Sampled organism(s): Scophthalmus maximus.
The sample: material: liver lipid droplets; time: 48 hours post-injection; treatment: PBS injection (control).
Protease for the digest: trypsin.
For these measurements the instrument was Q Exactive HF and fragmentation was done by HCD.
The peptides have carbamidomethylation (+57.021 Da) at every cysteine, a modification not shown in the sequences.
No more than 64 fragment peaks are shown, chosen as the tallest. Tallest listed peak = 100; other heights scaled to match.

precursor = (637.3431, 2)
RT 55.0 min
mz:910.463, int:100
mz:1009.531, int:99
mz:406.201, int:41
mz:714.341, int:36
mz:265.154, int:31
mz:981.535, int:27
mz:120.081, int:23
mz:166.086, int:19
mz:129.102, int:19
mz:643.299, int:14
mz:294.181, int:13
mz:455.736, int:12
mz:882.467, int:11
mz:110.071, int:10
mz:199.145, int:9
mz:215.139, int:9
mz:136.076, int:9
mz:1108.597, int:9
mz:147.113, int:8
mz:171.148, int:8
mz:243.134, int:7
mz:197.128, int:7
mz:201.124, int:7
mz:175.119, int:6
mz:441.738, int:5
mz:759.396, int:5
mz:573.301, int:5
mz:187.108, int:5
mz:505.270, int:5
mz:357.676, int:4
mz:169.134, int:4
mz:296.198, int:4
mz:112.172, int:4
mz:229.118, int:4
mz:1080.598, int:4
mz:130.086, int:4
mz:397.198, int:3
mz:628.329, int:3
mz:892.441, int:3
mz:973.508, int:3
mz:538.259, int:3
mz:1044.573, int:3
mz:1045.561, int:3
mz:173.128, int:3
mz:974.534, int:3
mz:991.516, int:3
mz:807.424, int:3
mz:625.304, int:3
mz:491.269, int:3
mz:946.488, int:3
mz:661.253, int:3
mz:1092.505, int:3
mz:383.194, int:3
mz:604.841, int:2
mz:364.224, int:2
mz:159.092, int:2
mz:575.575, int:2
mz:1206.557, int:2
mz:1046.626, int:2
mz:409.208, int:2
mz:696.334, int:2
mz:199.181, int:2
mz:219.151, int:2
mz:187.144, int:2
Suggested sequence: EREIDAPVVVF
Certainty: almost certain, 99%
Chemical formula: C58H92N14O18
Monoisotopic mass: 1272.6714 Da
Error: +0.2 ppm
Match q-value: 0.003
Stretches of unproven order: E1-D5
Assignments:
mz:910.463, int:100, label:b8
mz:1009.531, int:99, label:b9
mz:406.201, int:41, label:b7^2
mz:714.341, int:36, label:b6
mz:265.154, int:31, label:y2
mz:981.535, int:27, label:a9
mz:120.081, int:23, label:F immonium
mz:166.086, int:19, label:y1
mz:129.102, int:19, label:?
mz:643.299, int:14, label:b5
mz:294.181, int:13, label:?
mz:455.736, int:12, label:b8^2
mz:882.467, int:11, label:a8
mz:110.071, int:10, label:?
mz:199.145, int:9, label:int. VV
mz:215.139, int:9, label:int. EI-CO
mz:136.076, int:9, label:?
mz:1108.597, int:9, label:b10
mz:147.113, int:8, label:?
mz:171.148, int:8, label:int. VV-CO
mz:243.134, int:7, label:int. EI
mz:197.128, int:7, label:int. PV
mz:201.124, int:7, label:int. ID-CO
mz:175.119, int:6, label:?
mz:441.738, int:5, label:?
mz:759.396, int:5, label:?
mz:573.301, int:5, label:?
mz:187.108, int:5, label:?
mz:505.270, int:5, label:b9^2
mz:357.676, int:4, label:b6^2
mz:169.134, int:4, label:int. PV-CO
mz:296.198, int:4, label:int. PVV
mz:112.172, int:4, label:?
mz:229.118, int:4, label:int. ID
mz:1080.598, int:4, label:a10
mz:130.086, int:4, label:?
mz:397.198, int:3, label:b7-H2O^2
mz:628.329, int:3, label:?
mz:892.441, int:3, label:?
mz:973.508, int:3, label:?
mz:538.259, int:3, label:?
mz:1044.573, int:3, label:?
mz:1045.561, int:3, label:?
mz:173.128, int:3, label:?
mz:974.534, int:3, label:?
mz:991.516, int:3, label:b9-H2O
mz:807.424, int:3, label:?
mz:625.304, int:3, label:?
mz:491.269, int:3, label:?
mz:946.488, int:3, label:?
mz:661.253, int:3, label:?
mz:1092.505, int:3, label:?
mz:383.194, int:3, label:int. DAPV
mz:604.841, int:2, label:?
mz:364.224, int:2, label:y3
mz:159.092, int:2, label:?
mz:575.575, int:2, label:?
mz:1206.557, int:2, label:?
mz:1046.626, int:2, label:?
mz:409.208, int:2, label:?
mz:696.334, int:2, label:b6-H2O
mz:199.181, int:2, label:?
mz:219.151, int:2, label:?
mz:187.144, int:2, label:?